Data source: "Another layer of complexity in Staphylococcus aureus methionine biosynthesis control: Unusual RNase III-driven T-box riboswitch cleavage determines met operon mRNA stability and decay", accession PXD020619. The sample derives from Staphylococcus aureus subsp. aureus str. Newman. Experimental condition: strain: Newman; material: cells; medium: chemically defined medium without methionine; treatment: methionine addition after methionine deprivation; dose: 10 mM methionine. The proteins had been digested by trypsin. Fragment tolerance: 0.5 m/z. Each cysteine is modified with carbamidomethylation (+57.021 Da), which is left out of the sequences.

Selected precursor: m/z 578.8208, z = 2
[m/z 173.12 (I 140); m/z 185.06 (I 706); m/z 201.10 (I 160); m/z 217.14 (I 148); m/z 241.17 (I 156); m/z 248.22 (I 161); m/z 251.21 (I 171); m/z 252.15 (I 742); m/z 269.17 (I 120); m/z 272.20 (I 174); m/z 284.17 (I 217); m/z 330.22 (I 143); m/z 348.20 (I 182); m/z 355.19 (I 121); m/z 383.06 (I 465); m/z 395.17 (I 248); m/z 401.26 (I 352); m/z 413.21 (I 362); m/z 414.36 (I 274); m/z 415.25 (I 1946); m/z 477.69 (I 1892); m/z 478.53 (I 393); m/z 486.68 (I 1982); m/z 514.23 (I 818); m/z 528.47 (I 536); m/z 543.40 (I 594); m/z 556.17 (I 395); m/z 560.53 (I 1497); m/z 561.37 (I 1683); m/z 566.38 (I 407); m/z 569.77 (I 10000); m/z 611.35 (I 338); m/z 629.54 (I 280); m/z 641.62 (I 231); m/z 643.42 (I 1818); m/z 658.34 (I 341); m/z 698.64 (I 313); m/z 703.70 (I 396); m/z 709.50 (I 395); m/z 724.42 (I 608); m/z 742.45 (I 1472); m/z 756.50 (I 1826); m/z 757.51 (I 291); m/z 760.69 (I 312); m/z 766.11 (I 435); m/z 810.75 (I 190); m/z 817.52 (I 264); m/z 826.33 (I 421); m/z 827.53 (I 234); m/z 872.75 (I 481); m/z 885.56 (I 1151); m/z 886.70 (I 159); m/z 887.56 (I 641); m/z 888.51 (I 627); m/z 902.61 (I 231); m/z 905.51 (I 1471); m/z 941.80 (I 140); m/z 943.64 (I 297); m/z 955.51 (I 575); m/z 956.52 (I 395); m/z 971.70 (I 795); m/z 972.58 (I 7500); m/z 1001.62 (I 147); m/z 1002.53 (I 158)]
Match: ALSELDIYPK(+8)
Estimated confidence: secure, 99%
Modifications: a heavy SILAC label on K10
Molecular formula: C47[13C]6H85N9[15N]2O17
Precursor error: +0.3 ppm
Backbone bonds with an ion: 9 of 9
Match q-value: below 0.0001
Source protein: ABC transporter ATP-binding protein (NWMN_1867, A0A0H3K9G3)
Residues: 259-268
Observed mass: 1155.627 Da
Explained peaks:
| m/z | ion |
|---|---|
| 185.06 | b2+ |
| 252.15 | y2+ |
| 272.20 | b3+ |
| 401.26 | b4+ |
| 415.25 | y3+ |
| 486.68 | y8++ |
| 514.23 | b5+ |
| 528.47 | y4+ |
| 543.40 | y9++ |
| 569.77 | prec-H2O++ |
| 611.35 | b6-H2O+ |
| 643.42 | y5+ |
| 724.42 | b7-H2O+ |
| 742.45 | b7+ |
| 756.50 | y6+ |
| 757.51 | y6+ isotope |
| 885.56 | y7+ |
| 886.70 | y7+ isotope |
| 887.56 | b8-H2O+ |
| 905.51 | b8+ |
| 955.51 | y8-NH3+ |
| 956.52 | y8-NH3+ isotope |
| 972.58 | y8+ |
| 1002.53 | b9+ |